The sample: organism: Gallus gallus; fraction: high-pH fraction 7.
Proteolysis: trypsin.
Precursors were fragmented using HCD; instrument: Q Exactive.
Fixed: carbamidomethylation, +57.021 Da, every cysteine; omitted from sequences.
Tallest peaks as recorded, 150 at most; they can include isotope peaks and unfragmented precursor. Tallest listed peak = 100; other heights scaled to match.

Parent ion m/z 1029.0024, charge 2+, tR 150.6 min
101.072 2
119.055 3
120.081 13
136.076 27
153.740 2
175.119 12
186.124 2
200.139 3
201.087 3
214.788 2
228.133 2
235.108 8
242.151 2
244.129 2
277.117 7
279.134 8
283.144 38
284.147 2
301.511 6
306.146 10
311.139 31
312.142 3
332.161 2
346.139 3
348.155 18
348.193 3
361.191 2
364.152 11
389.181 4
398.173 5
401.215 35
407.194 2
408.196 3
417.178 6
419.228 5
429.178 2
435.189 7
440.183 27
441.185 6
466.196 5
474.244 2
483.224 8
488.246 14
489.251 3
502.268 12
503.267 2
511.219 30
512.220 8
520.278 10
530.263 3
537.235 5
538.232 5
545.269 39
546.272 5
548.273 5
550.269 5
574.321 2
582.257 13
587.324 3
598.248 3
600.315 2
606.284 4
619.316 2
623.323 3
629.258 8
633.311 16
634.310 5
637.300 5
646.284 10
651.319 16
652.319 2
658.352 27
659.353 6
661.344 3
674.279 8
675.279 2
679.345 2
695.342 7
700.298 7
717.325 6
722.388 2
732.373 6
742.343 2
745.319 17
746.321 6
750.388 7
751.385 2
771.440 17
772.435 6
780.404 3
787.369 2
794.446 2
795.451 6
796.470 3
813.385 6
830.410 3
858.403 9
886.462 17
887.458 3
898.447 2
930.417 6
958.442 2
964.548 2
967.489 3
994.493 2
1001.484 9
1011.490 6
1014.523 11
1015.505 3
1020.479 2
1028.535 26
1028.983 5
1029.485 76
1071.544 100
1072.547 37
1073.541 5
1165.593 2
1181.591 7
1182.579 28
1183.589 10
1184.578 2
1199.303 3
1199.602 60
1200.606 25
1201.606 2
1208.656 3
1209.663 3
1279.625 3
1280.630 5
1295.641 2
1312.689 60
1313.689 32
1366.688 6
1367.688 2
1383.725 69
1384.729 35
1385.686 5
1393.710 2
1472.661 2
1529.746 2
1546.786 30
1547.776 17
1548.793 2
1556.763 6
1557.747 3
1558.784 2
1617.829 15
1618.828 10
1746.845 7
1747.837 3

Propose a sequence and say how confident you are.
YFEAYALQGQDILGSPER
Certainty: 99%

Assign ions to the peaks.
* 1071.544 = y10
* 1383.725 = y13
* 1312.689 = y12
* 1199.602 = y11
* 545.269 = y5
* 283.144 = a2
* 1072.547 = y10 13C
* 1384.729 = y13 13C
* 401.215 = y3
* 1313.689 = y12 13C
* 311.139 = b2
* 1546.786 = y14
* 511.219 = b4
* 1182.579 = y11-NH3
* 136.076 = Imm-Y
* 658.352 = y6
* 440.183 = b3
* 1200.606 = y11 13C
* 348.155 = internal FEA
* 745.319 = b6
* 1547.776 = y14 13C
* 771.440 = y7
* 886.462 = y8
* 1617.829 = y15
* 488.246 = y4
* 120.081 = Imm-F
* 175.119 = y1
* 1014.523 = y9
* 364.152 = internal EAY
* 1618.828 = y15 13C
* 306.146 = internal AYA
* 646.284 = a5
* 1183.589 = y11-NH3 13C
* 858.403 = b7
* 512.220 = b4 13C
* 674.279 = b5
* 483.224 = a4
* 235.108 = internal AY
* 435.189 = internal EAYA
* 1181.591 = y11-H2O
* 277.117 = internal FE
* 1366.688 = y13-NH3
* 746.321 = b6 13C
* 717.325 = a6
* 659.353 = y6 13C
* 441.185 = b3 13C
* 546.272 = y5 13C
* 419.228 = internal AYAL
* 348.193 = internal YAL
* 201.087 = internal EA
* 830.410 = a7
* 346.139 = internal EAY-H2O
* 887.458 = y8 13C
* 489.251 = y4 13C
* 312.142 = b2 13C
* 284.147 = a2 13C
* 1548.793 = y14 13C2
* 101.072 = Imm-Q
* 675.279 = b5 13C
* 242.151 = internal LQ
* 1367.688 = y13-NH3 13C
* 1201.606 = y11 13C2

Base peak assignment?
The peak at m/z 1071.544 belongs to y10, i.e. the last 10 residues (GQDILGSPER), charge 1+.

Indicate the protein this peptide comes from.
DNA primase (PRIM1, A0A8V1A9G5, Gallus gallus), residues 222 to 239.